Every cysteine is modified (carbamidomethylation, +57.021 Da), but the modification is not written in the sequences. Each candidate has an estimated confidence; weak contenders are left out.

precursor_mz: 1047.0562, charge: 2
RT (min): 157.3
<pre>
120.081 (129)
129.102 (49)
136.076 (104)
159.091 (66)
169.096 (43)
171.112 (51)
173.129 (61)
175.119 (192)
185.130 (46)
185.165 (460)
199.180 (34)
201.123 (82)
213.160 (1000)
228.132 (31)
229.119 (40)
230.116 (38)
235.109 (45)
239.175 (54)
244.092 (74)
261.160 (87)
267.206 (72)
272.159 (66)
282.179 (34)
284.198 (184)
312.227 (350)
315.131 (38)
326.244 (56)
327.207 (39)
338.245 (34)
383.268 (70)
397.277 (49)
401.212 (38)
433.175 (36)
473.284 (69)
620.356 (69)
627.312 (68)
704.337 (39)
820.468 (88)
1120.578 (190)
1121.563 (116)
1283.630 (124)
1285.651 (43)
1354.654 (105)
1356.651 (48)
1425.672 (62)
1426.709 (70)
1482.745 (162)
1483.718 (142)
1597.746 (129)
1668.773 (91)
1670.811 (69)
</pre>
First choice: VLVIAN[Deamidated]GAAYGNESLFNALR [40%]
Measured neutral mass: 2092.098 Da
Fragment annotation: 120.081 F immonium; 136.076 Y immonium; 173.129 int(SL-CO); 175.119 y(1)+; 185.130 int(IA); 185.165 a(2)+; 201.123 int(SL); 213.160 b(2)+; 235.109 int(AY); 244.092 int(NE); 261.160 int(LF); 284.198 int(VIA); 312.227 b(3)+; 315.131 int(AN[Deamidated]GA); 326.244 int(LVI); 473.284 y(4)+; 620.356 y(5)+; 820.468 y(7)+; 1120.578 y(10)+; 1283.630 y(11)+; 1354.654 y(12)+; 1482.745 y(14)+; 1597.746 y(15)+; 1668.773 y(16)+

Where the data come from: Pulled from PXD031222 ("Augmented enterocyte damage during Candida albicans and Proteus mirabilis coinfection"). Species in the dataset: Candida albicans and Proteus mirabilis HI4320. Experimental condition: strain: HI4320; medium: KBM cell culture medium; treatment: none (unconditioned medium); time: 5 h. Proteins were digested with trypsin. MS/MS acquired on Q Exactive HF.